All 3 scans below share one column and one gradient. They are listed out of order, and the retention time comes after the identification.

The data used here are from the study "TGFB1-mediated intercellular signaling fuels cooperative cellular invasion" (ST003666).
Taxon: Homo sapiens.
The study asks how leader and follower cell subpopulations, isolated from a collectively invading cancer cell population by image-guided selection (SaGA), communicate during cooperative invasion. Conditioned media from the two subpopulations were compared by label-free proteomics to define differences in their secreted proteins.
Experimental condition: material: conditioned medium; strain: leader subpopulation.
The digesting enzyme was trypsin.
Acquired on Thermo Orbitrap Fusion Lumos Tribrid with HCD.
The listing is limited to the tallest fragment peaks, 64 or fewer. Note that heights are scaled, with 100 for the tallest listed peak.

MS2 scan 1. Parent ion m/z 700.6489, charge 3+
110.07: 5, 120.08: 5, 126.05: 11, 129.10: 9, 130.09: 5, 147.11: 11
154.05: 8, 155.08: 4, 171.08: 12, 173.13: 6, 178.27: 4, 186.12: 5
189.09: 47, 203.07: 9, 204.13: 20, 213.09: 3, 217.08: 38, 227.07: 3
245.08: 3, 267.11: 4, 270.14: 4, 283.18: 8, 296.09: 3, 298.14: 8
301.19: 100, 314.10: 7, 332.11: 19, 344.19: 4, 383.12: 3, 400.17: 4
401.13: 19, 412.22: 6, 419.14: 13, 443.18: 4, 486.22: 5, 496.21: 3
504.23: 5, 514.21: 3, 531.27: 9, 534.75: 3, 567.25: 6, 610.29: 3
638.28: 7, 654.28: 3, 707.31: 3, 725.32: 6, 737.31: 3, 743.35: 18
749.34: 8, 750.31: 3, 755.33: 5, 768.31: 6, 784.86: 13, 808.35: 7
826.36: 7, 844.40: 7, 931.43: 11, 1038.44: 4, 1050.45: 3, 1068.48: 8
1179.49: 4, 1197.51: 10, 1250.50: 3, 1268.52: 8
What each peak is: 147.11 is y1 | 204.13 is y2 | 301.19 is y3 | 531.27 is y5 | 743.35 is y7 | 844.40 is y8 | 931.43 is y9 | 1068.48 is y10 | 534.75 is y10 2+ | 749.34 is y15 2+ | 784.86 is y16 2+ | 217.08 is b2 | 332.11 is b3 | 419.14 is b4 | 129.10 is y1-H2O | 130.09 is y1-NH3 | 186.12 is y2-H2O | 283.18 is y3-H2O | 412.22 is y4-H2O | 314.10 is b3-H2O | 401.13 is b4-H2O | 514.21 is b5-H2O | 189.09 is a2 | 155.08 is int PG | 203.07 is int DS | 213.09 is int PD | 227.07 is int ED-H2O | 245.08 is int ED | 267.11 is int EH | 443.18 is int PDTE | 110.07 is imm H
First choice: SEDSIAGSGVEHSTPDTEPGK (secure)
RT (min): 11.6

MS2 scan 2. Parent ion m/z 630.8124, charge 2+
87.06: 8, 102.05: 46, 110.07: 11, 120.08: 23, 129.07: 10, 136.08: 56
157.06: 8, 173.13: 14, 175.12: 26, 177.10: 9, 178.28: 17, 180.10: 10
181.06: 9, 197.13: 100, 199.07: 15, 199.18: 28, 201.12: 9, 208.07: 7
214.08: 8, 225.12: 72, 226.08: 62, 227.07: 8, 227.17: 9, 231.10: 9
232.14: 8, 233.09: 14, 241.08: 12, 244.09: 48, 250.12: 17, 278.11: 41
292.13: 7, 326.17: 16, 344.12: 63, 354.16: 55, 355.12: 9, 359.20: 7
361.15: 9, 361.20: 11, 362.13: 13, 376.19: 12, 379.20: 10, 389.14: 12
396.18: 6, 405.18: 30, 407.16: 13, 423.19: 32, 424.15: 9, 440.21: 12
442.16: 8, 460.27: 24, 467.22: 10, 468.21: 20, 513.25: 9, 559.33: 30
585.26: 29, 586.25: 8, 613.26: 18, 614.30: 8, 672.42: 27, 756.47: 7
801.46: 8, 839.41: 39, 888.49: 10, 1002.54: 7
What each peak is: 175.12 is y1 | 361.20 is y2 | 460.27 is y3 | 559.33 is y4 | 672.42 is y5 | 801.46 is y6 | 888.49 is y7 | 1002.54 is y8 | 241.08 is b2-H2O | 355.12 is b3-H2O | 442.16 is b4-H2O | 102.05 is a1 | 231.10 is a2 | 87.06 is imm N
First choice: EENSEIVVWR (secure)
RT (min): 25.8

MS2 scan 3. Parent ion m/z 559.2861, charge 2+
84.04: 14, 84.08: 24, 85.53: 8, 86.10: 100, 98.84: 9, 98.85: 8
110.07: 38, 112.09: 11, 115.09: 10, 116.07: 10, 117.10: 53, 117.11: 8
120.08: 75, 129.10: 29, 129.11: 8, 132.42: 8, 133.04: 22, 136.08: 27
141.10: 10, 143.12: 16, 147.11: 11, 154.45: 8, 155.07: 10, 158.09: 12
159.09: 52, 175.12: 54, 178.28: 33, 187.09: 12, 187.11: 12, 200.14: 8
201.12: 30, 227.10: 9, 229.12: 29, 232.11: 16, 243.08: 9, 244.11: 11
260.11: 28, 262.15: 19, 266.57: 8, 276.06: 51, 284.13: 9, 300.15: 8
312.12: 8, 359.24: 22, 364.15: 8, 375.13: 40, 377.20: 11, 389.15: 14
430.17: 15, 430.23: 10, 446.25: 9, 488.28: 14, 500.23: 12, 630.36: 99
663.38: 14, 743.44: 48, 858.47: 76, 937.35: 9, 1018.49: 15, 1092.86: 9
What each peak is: 175.12 is y1 | 359.24 is y3 | 488.28 is y4 | 630.36 is y6 | 743.44 is y7 | 858.47 is y8 | 1018.49 is y9 | 260.11 is b2 | 375.13 is b3 | 158.09 is y1-NH3 | 232.11 is a2 | 300.15 is int DIA | 389.15 is int C[Carbamidomethyl]DI | 84.04 is imm E-H2O | 86.10 is imm L/I | 112.09 is imm R-NH3 | 129.11 is imm R | 133.04 is imm C(cam)
First choice: VC[Carbamidomethyl]DIAAELAR (secure)
RT (min): 23.8